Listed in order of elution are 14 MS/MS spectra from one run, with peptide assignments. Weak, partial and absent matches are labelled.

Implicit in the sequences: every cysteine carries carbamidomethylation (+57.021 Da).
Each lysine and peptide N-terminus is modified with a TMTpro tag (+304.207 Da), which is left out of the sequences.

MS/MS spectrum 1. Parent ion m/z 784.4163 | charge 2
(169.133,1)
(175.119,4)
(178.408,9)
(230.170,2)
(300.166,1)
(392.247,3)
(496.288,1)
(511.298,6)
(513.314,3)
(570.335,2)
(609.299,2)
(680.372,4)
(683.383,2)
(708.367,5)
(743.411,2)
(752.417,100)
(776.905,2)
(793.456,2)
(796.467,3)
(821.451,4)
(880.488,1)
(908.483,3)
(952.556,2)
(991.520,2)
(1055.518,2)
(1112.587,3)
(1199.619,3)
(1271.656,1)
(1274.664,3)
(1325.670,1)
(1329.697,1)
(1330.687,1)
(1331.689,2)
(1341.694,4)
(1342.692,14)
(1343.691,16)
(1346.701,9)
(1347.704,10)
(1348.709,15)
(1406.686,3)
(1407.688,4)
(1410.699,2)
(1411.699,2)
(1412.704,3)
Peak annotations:
y1: 175.119
y5: 513.314
b1: 392.247
b3: 609.299
b4: 708.367
b5: 821.451
b6: 908.483
b7: 1055.518
y3-NH3: 300.166
y5-NH3: 496.288
y7-CH4SO: 683.383
y8-CH4SO: 796.467
y10-CH4SO: 952.556
y11-CH4SO: 1112.587
b7-CH4SO: 991.520
a4: 680.372
a5: 793.456
a6: 880.488
p-CH4SO^2: 752.417
Proposed sequence: SCGVISM[Oxidation]PVAAR
Probability: 90%
PTMs: oxidation on M7 | Formula: C59[13C]7H115N17[15N]2O20S2 | Calculated mass: 1566.8183 Da

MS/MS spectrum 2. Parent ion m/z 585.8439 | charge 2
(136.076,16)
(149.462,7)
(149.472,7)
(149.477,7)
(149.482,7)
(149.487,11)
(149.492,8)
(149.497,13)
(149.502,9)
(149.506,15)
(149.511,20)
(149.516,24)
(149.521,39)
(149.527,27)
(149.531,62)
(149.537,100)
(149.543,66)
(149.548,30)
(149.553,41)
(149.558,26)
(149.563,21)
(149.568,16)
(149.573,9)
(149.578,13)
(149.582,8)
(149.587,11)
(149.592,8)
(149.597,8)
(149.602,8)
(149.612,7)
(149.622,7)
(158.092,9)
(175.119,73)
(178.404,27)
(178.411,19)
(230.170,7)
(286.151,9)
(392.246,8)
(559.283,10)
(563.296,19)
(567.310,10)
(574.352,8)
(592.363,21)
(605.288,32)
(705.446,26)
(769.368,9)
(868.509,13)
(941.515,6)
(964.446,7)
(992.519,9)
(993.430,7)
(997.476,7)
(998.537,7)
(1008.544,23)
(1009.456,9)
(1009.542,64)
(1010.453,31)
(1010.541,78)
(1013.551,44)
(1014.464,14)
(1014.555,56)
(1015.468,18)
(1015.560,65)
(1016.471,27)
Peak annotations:
y1: 175.119
b1: 392.246
b3: 592.363
b4: 705.446
b5: 868.509
y1-NH3: 158.092
y2-NH3: 286.151
b3-H2O: 574.352
Imm-Y: 136.076
Proposed sequence: SISLYQR
Probability: 90%
PTMs: only the fixed ones | Formula: C46[13C]7H88N12[15N]2O15 | Calculated mass: 1169.6729 Da

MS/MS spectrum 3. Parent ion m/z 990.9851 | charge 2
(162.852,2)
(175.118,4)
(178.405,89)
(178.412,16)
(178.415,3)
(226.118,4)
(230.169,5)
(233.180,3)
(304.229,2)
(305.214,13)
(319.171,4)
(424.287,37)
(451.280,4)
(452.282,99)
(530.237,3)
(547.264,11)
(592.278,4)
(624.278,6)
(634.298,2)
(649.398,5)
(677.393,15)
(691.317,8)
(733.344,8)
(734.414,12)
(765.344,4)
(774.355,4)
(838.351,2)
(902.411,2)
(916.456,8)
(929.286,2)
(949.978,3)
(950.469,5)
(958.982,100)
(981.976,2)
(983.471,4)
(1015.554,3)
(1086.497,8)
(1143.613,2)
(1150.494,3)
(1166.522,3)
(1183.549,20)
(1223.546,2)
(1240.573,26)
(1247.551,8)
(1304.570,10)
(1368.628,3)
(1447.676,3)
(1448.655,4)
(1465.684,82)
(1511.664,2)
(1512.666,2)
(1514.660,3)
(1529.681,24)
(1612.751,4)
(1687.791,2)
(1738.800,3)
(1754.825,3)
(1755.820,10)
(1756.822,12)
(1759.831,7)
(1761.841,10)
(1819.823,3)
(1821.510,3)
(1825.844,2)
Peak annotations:
y1: 175.118
y3: 319.171
y5: 547.264
y6: 634.298
y7: 691.317
y8: 838.351
y11: 1150.494
y12: 1247.551
y12^2: 624.278
y13: 1304.570
y15: 1529.681
y15^2: 765.344
b1: 452.282
b3: 677.393
b4: 734.414
b7: 1015.554
b8: 1143.613
y5-NH3: 530.237
y8-CH4SO: 774.355
y9-CH4SO: 902.411
y11-CH4SO: 1086.497
y12-CH4SO: 1183.549
y12-CH4SO^2: 592.278
y13-CH4SO: 1240.573
y14-CH4SO: 1368.628
y15-CH4SO: 1465.684
y15-H2O: 1511.664
y15-NH3: 1512.666
y15-CH4SO^2: 733.344
a1: 424.287
a3: 649.398
p-CH4SO^2: 958.982
p-H2O^2: 981.976
whole tag: 305.214
Proposed sequence: FPQGPPSQM[Oxidation]GSPMGSR
Probability: 99%
PTMs: oxidation on M9 | Formula: C78[13C]7H134N22[15N]2O26S2 | Calculated mass: 1979.9518 Da

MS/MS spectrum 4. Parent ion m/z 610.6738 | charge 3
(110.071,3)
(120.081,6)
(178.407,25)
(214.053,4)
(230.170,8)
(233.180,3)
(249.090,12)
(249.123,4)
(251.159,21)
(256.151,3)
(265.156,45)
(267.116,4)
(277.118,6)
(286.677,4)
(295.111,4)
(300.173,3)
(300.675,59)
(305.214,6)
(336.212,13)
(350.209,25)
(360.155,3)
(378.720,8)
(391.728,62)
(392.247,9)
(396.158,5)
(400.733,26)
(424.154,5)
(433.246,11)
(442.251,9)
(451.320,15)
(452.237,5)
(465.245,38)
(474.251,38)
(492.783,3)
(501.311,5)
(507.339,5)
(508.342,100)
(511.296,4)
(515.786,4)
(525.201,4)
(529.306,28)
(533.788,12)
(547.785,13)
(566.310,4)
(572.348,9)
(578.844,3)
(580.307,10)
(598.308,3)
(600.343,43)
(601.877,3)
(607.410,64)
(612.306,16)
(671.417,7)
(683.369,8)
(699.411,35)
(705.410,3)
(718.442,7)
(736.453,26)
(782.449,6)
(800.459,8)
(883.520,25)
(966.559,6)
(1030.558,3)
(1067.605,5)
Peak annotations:
y1: 451.320
y2: 508.342
y3: 607.410
y4: 736.453
y5: 883.520
y6: 1030.558
y6^2: 515.786
y7^2: 566.310
b1: 392.247
b2: 529.306
b2^2: 265.156
b3: 600.343
b3^2: 300.675
b4: 699.411
b4^2: 350.209
b5: 800.459
b5^2: 400.733
b6^2: 474.251
b7^2: 547.785
b8^2: 612.306
y4-H2O: 718.442
y6-CH4SO: 966.559
y7-CH4SO: 1067.605
b2-H2O: 511.296
b2-H2O^2: 256.151
b5-H2O: 782.449
b5-H2O^2: 391.728
b6-H2O^2: 465.245
a2: 501.311
a3: 572.348
a4: 671.417
internal-TM[Oxidation]: 249.090
internal-FE-CO: 249.123
internal-M[Oxidation]F-CO: 267.116
internal-FE: 277.118
internal-M[Oxidation]F: 295.111
internal-TM[Oxidation]F: 396.158
internal-M[Oxidation]FE: 424.154
internal-TM[Oxidation]FE: 525.201
Imm-H: 110.071
Imm-F: 120.081
whole tag: 305.214
Proposed sequence: SHAVTM[Oxidation]FEVGK
Probability: 99%
PTMs: oxidation on M6 | Formula: C69[13C]14H134N16[15N]4O23S | Calculated mass: 1829.0003 Da

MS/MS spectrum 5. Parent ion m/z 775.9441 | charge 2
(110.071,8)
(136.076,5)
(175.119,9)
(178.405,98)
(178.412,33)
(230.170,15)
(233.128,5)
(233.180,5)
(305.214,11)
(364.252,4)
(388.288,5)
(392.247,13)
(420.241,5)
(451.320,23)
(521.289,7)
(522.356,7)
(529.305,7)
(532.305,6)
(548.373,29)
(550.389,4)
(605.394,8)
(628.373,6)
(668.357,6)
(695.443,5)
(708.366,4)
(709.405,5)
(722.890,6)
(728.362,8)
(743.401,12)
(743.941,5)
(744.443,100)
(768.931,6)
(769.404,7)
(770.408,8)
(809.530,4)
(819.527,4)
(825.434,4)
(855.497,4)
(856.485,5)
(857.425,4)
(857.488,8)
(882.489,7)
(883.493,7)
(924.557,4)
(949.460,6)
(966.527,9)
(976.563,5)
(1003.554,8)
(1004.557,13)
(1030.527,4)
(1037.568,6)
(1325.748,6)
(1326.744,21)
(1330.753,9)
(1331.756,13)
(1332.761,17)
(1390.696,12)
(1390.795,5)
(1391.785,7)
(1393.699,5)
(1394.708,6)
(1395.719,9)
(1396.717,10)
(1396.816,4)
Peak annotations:
y1: 451.320
y2: 522.356
b1: 392.247
b2: 521.289
b3: 668.357
b4: 769.404
b5: 882.489
y3-CH4SO: 605.394
y5-CH4SO: 819.527
a1: 364.252
p-CH4SO^2: 743.941
whole tag: 305.214
b5 isotope: 883.493
Proposed sequence: SEFTLM[Oxidation]AK
Probability: 90%
PTMs: oxidation on M6 | Formula: C57[13C]14H117N11[15N]4O20S | Calculated mass: 1549.8671 Da

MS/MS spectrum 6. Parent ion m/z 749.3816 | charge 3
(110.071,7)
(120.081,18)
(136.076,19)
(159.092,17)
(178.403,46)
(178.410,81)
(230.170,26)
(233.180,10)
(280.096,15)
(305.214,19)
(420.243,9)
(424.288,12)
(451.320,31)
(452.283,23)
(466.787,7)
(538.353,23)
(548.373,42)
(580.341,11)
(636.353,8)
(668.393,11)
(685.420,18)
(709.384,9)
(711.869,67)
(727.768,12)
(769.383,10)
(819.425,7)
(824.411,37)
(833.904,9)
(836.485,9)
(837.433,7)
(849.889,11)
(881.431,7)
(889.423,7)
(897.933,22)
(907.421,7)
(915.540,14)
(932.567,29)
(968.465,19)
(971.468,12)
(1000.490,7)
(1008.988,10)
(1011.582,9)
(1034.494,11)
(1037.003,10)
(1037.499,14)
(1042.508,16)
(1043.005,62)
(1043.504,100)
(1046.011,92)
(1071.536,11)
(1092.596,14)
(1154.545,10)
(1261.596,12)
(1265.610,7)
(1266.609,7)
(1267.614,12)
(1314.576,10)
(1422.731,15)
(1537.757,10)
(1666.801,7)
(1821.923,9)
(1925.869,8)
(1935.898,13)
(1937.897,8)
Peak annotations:
y1: 451.320
y2: 548.373
y5: 932.567
y5^2: 466.787
y6: 1092.596
y9: 1422.731
y9^2: 711.869
y10: 1537.757
y10^2: 769.383
y11: 1666.801
y11^2: 833.904
y12^2: 897.933
b1: 452.283
b2: 580.341
b3: 709.384
b4: 824.411
b5: 881.431
b6: 968.465
b7: 1154.545
b8: 1314.576
b11^2: 849.889
y5-NH3: 915.540
a1: 424.288
Imm-F: 120.081
Imm-W: 159.092
whole tag: 305.214
Proposed sequence: FQEDGSWCPMRPK
Probability: 99%
PTMs: only the fixed ones | Formula: C87[13C]14H154N22[15N]4O27S2 | Calculated mass: 2245.1269 Da

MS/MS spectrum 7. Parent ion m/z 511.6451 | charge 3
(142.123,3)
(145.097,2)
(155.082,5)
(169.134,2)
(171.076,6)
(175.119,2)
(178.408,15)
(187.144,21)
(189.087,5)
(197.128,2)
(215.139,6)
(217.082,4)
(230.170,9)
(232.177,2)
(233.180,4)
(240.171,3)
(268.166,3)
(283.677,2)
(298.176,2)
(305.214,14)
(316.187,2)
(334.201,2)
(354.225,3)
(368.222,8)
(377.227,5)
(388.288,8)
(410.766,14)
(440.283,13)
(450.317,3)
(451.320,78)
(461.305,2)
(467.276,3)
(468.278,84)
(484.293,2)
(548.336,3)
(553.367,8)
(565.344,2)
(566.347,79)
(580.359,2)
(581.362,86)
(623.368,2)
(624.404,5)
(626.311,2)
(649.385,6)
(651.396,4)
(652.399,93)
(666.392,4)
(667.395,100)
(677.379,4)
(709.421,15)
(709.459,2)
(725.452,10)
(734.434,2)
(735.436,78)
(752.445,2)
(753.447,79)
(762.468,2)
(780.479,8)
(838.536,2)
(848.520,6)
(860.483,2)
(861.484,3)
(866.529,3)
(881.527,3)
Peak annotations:
y1: 451.320
y2: 566.347
y2^2: 283.677
y3: 667.395
y3^2: 334.201
y4: 780.479
y5: 881.527
b1: 468.278
b2: 581.362
b3: 652.399
b4: 753.447
b5: 866.529
y2-H2O: 548.336
y3-H2O: 649.385
y4-H2O: 762.468
b4-H2O: 735.436
b5-H2O: 848.520
a1: 440.283
a2: 553.367
a3: 624.404
a4: 725.452
a5: 838.536
internal-TI-CO: 187.144
internal-TD-CO: 189.087
internal-TI-H2O: 197.128
internal-TI: 215.139
internal-TD: 217.082
internal-TIT-H2O: 298.176
internal-TIT: 316.187
whole tag: 305.214
Proposed sequence: YIATITDK
Probability: 99%
PTMs: only the fixed ones | Formula: C58[13C]14H119N11[15N]4O20 | Calculated mass: 1531.9107 Da

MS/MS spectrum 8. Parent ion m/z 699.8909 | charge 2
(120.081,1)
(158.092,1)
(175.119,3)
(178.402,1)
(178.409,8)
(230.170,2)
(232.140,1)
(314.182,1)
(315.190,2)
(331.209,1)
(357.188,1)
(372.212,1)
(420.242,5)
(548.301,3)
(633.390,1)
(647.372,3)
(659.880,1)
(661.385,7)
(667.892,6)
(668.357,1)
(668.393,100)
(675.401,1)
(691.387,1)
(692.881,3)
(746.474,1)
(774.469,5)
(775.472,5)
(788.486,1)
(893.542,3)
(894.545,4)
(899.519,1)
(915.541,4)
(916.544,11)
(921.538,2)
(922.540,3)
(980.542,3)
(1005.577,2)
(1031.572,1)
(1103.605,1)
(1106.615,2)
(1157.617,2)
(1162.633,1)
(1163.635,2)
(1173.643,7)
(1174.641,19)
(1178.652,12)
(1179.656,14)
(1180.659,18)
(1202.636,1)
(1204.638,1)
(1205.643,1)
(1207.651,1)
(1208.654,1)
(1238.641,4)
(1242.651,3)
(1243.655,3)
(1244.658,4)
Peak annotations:
y1: 175.119
y2: 232.140
y3: 331.209
b1: 420.242
b2: 548.301
b3: 661.385
b4: 774.469
b5: 921.538
y1-NH3: 158.092
y3-NH3: 314.182
y8-CH4SO: 915.541
a3: 633.390
a4: 746.474
a5: 893.542
p-CH4SO^2: 667.892
Imm-F: 120.081
b4 isotope: 775.472
Proposed sequence: DQIIFM[Oxidation]VGR
Probability: 90%
PTMs: oxidation on M6 | Formula: C56[13C]7H104N14[15N]2O17S | Calculated mass: 1397.7662 Da

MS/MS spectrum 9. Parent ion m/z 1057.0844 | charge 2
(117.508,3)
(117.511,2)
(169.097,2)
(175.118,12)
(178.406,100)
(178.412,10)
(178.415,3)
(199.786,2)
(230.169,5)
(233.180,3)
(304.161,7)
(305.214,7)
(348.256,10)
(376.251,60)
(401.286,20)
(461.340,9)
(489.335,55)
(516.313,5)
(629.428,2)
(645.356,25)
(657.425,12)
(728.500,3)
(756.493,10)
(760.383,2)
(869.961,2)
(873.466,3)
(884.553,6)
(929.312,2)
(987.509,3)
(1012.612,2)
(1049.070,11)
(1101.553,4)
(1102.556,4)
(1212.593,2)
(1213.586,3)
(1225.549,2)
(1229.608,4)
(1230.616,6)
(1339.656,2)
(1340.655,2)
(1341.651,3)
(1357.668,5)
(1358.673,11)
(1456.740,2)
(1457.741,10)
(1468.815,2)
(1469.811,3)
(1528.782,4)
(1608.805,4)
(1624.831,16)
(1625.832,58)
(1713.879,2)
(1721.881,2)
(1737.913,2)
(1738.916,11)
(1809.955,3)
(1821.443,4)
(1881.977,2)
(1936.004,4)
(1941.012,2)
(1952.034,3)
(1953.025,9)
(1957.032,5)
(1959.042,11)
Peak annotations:
y1: 175.118
y3: 401.286
y4: 516.313
y5: 645.356
y6: 760.383
y7: 873.466
y8: 987.509
y9: 1101.553
y10: 1229.608
y11: 1357.668
y12: 1456.740
y14: 1624.831
y15: 1737.913
b1: 376.251
b2: 489.335
b4: 657.425
b5: 756.493
b6: 884.553
b7: 1012.612
b11: 1468.815
y10-NH3: 1212.593
y11-H2O: 1339.656
a1: 348.256
a2: 461.340
a4: 629.428
a5: 728.500
internal-PA: 169.097
whole tag: 305.214
y9 isotope: 1102.556
y10-NH3 isotope: 1213.586
y10 isotope: 1230.616
y11-H2O isotope: 1340.655
y11-H2O 2nd isotope: 1341.651
b11 isotope: 1469.811
Proposed sequence: ALPAVQQNNLDEDLIR
Probability: 99%
PTMs: only the fixed ones | Formula: C85[13C]7H154N24[15N]2O30 | Calculated mass: 2112.1500 Da

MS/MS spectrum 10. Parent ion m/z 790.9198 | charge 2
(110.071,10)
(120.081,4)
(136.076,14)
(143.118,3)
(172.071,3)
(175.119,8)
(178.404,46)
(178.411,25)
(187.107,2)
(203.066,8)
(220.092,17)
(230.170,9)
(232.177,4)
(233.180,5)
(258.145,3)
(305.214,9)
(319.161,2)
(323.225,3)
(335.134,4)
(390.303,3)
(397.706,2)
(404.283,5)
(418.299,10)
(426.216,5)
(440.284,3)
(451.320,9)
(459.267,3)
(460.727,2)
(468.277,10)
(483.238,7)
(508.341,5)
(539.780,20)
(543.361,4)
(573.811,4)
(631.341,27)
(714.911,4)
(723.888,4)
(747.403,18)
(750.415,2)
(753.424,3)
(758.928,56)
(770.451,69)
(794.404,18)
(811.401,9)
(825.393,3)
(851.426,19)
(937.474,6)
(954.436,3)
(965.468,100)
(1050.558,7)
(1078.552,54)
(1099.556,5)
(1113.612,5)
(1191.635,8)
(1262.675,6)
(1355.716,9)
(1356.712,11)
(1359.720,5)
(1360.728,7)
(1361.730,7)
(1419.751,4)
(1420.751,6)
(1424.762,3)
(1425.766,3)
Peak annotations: none made
Proposed sequence: no reliable match

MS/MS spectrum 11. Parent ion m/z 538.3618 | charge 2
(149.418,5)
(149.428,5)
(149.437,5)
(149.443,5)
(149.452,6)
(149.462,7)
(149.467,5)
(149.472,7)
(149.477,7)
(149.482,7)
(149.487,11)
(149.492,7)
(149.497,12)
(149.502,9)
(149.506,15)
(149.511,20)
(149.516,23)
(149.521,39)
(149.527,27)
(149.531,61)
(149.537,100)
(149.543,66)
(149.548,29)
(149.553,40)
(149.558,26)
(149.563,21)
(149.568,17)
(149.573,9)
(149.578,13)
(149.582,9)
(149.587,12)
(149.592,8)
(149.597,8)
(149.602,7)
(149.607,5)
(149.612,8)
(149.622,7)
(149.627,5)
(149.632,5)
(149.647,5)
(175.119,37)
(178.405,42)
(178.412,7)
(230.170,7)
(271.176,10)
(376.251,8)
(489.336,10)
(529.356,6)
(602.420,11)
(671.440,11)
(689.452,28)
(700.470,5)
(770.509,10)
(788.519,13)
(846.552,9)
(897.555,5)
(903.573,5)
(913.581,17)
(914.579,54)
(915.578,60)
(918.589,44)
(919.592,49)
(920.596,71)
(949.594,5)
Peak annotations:
y1: 175.119
y6: 700.470
b1: 376.251
b2: 489.336
b3: 602.420
b4: 689.452
b5: 788.519
y2-NH3: 271.176
b4-H2O: 671.440
b5-H2O: 770.509
p-H2O^2: 529.356
Proposed sequence: ALLSVLR
Probability: 85%
Close rivals: ALLSVIR, 5%
PTMs: only the fixed ones | Formula: C43[13C]7H91N11[15N]2O12 | Calculated mass: 1074.7086 Da

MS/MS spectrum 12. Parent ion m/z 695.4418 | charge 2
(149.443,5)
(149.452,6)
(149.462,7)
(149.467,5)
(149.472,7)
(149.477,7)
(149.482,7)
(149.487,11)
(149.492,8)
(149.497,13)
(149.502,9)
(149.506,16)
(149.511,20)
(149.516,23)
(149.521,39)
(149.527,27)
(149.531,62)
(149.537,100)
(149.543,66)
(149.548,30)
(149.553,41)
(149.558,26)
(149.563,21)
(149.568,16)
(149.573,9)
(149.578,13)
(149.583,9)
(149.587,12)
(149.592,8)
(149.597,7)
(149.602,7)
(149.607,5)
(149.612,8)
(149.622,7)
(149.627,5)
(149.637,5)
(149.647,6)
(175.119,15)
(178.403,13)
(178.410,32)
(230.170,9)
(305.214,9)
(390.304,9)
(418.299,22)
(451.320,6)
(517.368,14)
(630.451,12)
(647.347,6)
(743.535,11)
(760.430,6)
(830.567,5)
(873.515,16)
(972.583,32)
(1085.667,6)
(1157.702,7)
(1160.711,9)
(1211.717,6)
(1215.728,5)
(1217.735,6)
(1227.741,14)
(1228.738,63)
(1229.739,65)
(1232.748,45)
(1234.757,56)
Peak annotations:
y1: 175.119
y6: 647.347
y7: 760.430
y8: 873.515
y9: 972.583
b1: 418.299
b2: 517.368
b3: 630.451
b4: 743.535
b5: 830.567
a1: 390.304
whole tag: 305.214
Proposed sequence: IVLLSANSIR
Probability: 90%
PTMs: only the fixed ones | Formula: C56[13C]7H113N15[15N]2O17 | Calculated mass: 1388.8676 Da

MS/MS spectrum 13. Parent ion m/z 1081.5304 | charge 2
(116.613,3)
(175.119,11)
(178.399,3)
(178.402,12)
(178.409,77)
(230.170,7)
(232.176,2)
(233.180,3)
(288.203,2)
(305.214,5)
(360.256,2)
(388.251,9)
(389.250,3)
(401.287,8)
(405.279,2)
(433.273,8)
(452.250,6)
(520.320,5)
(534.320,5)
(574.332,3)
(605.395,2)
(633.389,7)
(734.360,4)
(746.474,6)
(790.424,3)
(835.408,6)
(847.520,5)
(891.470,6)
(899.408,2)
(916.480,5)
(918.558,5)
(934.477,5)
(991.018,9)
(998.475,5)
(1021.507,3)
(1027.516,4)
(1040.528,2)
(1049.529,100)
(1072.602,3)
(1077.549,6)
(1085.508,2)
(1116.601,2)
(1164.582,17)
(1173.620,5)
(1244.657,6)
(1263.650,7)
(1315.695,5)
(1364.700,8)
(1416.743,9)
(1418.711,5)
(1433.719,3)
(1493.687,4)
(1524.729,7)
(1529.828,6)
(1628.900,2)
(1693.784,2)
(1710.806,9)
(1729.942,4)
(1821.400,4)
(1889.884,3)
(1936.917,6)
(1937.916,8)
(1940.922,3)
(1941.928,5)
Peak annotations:
y1: 175.119
y2: 288.203
y3: 389.250
y6: 790.424
y7: 891.470
y8: 1077.549
y9: 1164.582
y10: 1263.650
y11: 1364.700
y12: 1524.729
y13: 1710.806
b1: 452.250
b4: 899.408
b5: 998.475
b6: 1085.508
y13-NH3: 1693.784
b2-CH4SO: 574.332
b3-CH4SO: 734.360
b4-CH4SO: 835.408
b5-CH4SO: 934.477
b6-CH4SO: 1021.507
p-CH4SO^2: 1049.529
whole tag: 305.214
Proposed sequence: M[Oxidation]WCTVSWTCLQTIR
Probability: 99%
PTMs: oxidation on M1 | Formula: C88[13C]7H149N23[15N]2O26S3 | Calculated mass: 2161.0443 Da

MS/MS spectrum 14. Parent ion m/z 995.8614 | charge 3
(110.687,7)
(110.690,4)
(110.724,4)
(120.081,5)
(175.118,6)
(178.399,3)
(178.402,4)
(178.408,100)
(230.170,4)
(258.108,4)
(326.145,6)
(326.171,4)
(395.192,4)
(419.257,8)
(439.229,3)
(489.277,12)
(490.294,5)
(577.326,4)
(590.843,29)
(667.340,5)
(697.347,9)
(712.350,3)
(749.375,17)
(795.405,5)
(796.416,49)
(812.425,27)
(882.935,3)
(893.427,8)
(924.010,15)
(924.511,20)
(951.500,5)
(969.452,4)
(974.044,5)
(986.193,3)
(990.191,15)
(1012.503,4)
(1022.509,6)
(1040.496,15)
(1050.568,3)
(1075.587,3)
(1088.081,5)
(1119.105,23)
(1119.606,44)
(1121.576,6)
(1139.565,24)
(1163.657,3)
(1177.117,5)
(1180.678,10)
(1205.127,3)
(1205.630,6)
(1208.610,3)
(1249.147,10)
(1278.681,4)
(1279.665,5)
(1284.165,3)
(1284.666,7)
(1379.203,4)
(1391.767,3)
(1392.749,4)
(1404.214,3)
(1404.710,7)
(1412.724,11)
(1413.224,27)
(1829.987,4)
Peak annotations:
y1: 175.118
y5: 489.277
y8: 812.425
y11: 1180.678
y11^2: 590.843
y17^2: 924.010
y20^2: 1075.587
y21^2: 1119.105
y23^2: 1205.127
y25^2: 1284.165
b1: 419.257
b2: 490.294
b3: 577.326
b5: 749.375
b7: 893.427
b8: 1040.496
b9: 1139.565
b21^2: 1249.147
y8-NH3: 795.405
y9-NH3: 951.500
y10-NH3: 1050.568
y11-NH3: 1163.657
y12-NH3: 1278.681
y13-NH3: 1391.767
y17-NH3: 1829.987
a8: 1012.503
p-NH3^3: 990.191
internal-PNN: 326.145
internal-PNNI: 439.229
internal-PNNILD: 667.340
Imm-F: 120.081
y17^2 isotope: 924.511
y21^2 isotope: 1119.606
y23^2 isotope: 1205.630
y25^2 isotope: 1284.666
Proposed sequence: NASGDSGFVPNNILDIVRPPESGLGR
Probability: 90%
PTMs: only the fixed ones | Formula: C123[13C]7H210N36[15N]2O42 | Calculated mass: 2984.5640 Da

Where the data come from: The sample was obtained from Homo sapiens. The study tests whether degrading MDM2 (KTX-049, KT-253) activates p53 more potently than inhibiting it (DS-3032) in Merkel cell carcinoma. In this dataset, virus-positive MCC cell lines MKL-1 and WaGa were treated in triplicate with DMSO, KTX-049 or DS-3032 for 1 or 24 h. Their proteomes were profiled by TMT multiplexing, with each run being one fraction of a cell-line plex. enzyme=trypsin. How were the spectra acquired? On Orbitrap Fusion Lumos, using HCD.